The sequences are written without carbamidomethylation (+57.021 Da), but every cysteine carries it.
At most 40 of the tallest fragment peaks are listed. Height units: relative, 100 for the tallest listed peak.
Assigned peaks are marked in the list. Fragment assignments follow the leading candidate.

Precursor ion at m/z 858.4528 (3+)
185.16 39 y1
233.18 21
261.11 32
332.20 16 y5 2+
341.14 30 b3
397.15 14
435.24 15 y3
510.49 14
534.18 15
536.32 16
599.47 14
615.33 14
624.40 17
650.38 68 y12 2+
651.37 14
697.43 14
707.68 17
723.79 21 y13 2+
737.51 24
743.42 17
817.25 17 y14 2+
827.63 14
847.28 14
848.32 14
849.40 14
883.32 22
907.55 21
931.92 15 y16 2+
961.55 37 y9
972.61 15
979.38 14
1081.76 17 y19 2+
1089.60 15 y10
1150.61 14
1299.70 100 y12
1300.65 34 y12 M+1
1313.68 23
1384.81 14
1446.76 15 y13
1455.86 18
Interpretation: VLQASVLDDWFPLQGGQGQVHLR[Label:13C(6)15N(4)] (99%)
PTMs: a heavy SILAC label on R23 | Error: -2.3 ppm | Cleavages seen: 11 of 22 | From protein: Extended synaptotagmin-1 (ESYT1, Q9BSJ8) | Residues: 423-445 | Observed mass: 2572.337 Da | Residues whose order the peaks leave open: V1-Q3, S5-L7, P12-L13, G15-G18, Q19-V20, H21-L22

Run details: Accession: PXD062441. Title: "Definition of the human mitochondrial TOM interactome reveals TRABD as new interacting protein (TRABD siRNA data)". Taxonomy: Homo sapiens. Sample details: strain: HEK293 Flp-In T-REx; material: whole cell lysate; medium: SILAC DMEM high glucose with 10% dialyzed FBS; time: 72 h after siRNA transfection; silac mix: TRABD siRNA versus non-targeting siRNA. Enzymatic digestion was performed using trypsin. The instrument in this experiment was Orbitrap Ascend; ions were fragmented by HCD. Fragment masses are of low resolution, good to about 0.5 m/z.